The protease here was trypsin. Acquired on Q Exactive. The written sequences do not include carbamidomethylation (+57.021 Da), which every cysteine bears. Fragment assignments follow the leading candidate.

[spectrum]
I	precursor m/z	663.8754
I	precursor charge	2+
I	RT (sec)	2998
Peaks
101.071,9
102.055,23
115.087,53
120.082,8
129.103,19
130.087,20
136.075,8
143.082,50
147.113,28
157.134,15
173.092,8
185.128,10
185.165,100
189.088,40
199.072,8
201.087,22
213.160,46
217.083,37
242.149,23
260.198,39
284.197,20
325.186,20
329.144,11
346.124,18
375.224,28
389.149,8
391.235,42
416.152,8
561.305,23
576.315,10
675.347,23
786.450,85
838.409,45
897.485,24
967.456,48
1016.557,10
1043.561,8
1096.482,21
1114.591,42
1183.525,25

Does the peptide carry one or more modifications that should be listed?
No modification to report.

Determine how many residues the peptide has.
Number of residues: 12.

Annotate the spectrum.
101.071 = imm. Q | 102.055 = imm. E | 120.082 = imm. F | 129.103 = y_1-18 | 130.087 = y_1-17 | 147.113 = y_1 | 157.134 = int(IA-28) | 173.092 = int(AE-28) | 185.128 = int(IA) | 185.165 = a_2 | 201.087 = int(AE) | 213.160 = b_2 | 284.197 = b_3 | 325.186 = int(PIN) | 329.144 = int(AEQ) | 391.235 = y_3 | 576.315 = y_5 | 786.450 = y_7 | 897.485 = y_8-17 | 1043.561 = y_9 | 1114.591 = y_10

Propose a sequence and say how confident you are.
#1 VIAEQPINAPFK, 99%

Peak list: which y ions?
y1, y3, y5, y7, y9 and y10.

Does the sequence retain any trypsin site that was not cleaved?
Count: 0.